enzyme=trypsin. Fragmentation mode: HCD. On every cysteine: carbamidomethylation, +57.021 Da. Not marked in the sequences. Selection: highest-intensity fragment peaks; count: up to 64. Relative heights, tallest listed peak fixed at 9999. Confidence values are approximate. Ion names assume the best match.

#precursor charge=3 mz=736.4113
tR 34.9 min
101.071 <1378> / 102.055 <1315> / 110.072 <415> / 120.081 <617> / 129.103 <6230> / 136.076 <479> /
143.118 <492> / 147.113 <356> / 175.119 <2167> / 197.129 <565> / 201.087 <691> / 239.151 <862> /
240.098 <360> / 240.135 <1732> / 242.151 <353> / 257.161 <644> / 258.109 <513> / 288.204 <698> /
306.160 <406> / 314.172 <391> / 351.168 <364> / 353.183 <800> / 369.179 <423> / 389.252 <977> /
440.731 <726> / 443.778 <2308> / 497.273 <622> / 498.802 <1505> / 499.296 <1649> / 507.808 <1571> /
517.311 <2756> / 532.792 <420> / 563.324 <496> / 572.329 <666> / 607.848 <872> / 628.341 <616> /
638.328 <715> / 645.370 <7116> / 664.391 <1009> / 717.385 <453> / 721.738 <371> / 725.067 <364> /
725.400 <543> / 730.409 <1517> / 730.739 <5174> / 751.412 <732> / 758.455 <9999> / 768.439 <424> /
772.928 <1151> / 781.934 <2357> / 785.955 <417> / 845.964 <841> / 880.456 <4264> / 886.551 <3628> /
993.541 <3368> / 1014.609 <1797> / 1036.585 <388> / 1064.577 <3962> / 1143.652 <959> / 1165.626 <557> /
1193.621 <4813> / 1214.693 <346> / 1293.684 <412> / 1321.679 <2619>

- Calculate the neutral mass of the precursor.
  With 1.00728 as the proton mass, (m/z − 1.00728) × 3 = 2206.212 Da.

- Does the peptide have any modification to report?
  Yes. To be listed: cyclisation to pyroglutamate on the N-terminus.

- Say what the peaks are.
  175.119 [y(1)], 288.204 [y(2)], 389.252 [y(3)], 517.311 [y(4)], 645.370 [y(5)], 758.455 [y(6)], 886.551 [y(7)], 443.778 [y(7)^2+], 1014.609 [y(8)], 507.808 [y(8)^2+], 1143.652 [y(9)], 572.329 [y(9)^2+], 1214.693 [y(10)], 607.848 [y(10)^2+], 664.391 [y(11)^2+], 353.183 [b(3)], 638.328 [b(5)], 751.412 [b(6)], 880.456 [b(7)], 440.731 [b(7)^2+], 993.541 [b(8)], 497.273 [b(8)^2+], 1064.577 [b(9)], 532.792 [b(9)^2+], 1193.621 [b(10)], 1321.679 [b(11)], 781.934 [b(13)^2+], 845.964 [b(14)^2+], 499.296 [y(4)-H2O], 628.341 [y(5)-NH3], 498.802 [y(8)-H2O^2+], 563.324 [y(9)-H2O^2+], 772.928 [b(13)-H2O^2+], 197.129 [a(2)], 1036.585 [a(9)], 1165.626 [a(10)], 1293.684 [a(11)], 730.409 [precursor-H2O^3+], 730.739 [precursor-NH3^3+], 201.087 [int AE], 240.098 [int QE-H2O], 242.151 [int LQ], 257.161 [int QK], 258.109 [int QE], 314.172 [int ELA], 101.071 [Imm-Q], 102.055 [Imm-E]

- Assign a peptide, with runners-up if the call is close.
  [Gln->pyro-Glu]-QLQERLELAEQKLQQTLR [99%]

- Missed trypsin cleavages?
  Total missed: 2 (after R5 and K12).

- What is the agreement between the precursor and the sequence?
  Calculation gives m/z 736.4096, hence an error of +2.3 ppm.